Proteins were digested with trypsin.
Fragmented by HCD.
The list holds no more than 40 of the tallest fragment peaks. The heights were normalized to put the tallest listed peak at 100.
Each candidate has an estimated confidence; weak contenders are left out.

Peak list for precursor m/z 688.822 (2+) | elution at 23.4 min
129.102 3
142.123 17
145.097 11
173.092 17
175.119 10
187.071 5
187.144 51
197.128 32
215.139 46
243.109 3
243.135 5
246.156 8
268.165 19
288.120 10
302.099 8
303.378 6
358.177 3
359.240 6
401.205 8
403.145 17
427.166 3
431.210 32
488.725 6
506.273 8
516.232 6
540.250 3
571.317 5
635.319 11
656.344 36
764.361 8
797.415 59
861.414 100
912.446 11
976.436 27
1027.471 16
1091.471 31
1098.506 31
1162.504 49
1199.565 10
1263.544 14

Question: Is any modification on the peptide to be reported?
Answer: Yes: oxidation on M9.

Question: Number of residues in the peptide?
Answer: The peptide is 12 residues long.

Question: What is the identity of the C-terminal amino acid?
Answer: R (arginine).

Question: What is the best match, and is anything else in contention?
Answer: ITADDPEEM[Oxidation]IAR (confidence 0.99)

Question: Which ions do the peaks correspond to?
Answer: {"145.097": "internal TA-CO", "173.092": "internal TA", "175.119": "y1", "187.071": "internal AD", "187.144": "a2", "197.128": "b2-H2O", "215.139": "b2", "246.156": "y2", "268.165": "b3-H2O", "288.120": "internal TAD", "302.099": "internal ADD", "359.240": "y3", "401.205": "b4", "403.145": "internal TADD", "431.210": "y7²⁺", "488.725": "y8²⁺", "506.273": "y4", "516.232": "b5", "571.317": "y5-CH4SO", "635.319": "y5", "764.361": "y6", "797.415": "y7-CH4SO", "861.414": "y7", "912.446": "y8-CH4SO", "976.436": "y8", "1027.471": "y9-CH4SO", "1091.471": "y9", "1098.506": "y10-CH4SO", "1162.504": "y10", "1263.544": "y11"}

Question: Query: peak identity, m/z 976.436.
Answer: m/z 976.436 represents y8, namely the last 8 residues (DPEEMIAR), charge 1+.